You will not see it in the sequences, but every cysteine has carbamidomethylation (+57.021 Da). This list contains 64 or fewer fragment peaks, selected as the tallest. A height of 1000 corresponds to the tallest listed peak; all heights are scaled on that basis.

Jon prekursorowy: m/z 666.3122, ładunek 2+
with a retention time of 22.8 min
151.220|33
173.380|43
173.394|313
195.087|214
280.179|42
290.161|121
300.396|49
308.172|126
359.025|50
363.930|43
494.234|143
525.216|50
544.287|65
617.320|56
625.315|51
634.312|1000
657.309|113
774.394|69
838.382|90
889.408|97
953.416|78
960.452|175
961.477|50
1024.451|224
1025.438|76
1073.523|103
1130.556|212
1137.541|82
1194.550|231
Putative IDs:
1. HGIADM[+15.9949]FGPQSR (confidence 99%)
PTMs: oxidation on M6 | Explained intensity: 75% | Bond coverage: 6 of 11 | Source protein: Pyruvate dehydrogenase E1 component (aceE, A0A0D8FY29) | Position in protein: 730-741 | Species: Ferrimicrobium acidiphilum
Peak identities:
544.29,y_5
838.38,y_7 +M[+15.9949]F
953.42,y_8 +D
1024.45,y_9 +A
1137.54,y_10 +I
1194.55,y_11 +G
195.09,b_2 +HG
308.17,b_3 +I
494.23,b_5 +AD
774.39,y_7-CH4SO
960.45,y_9-CH4SO
1130.56,y_11-CH4SO
290.16,b_3-H2O
280.18,a_3
634.31,p-CH4SO²⁺
657.31,p-H2O²⁺

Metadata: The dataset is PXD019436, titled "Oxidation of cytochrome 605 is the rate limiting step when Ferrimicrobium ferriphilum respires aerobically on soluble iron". The origin of the sample is Ferrimicrobium acidiphilum DSM 19497. Recorded for this sample: run type: fraction series; strain: DSM 19497; material: cells; fraction: basic reverse phase fraction 11. Peptides were produced with trypsin as the protease. Recorded with HCD fragmentation (instrument: Orbitrap Fusion).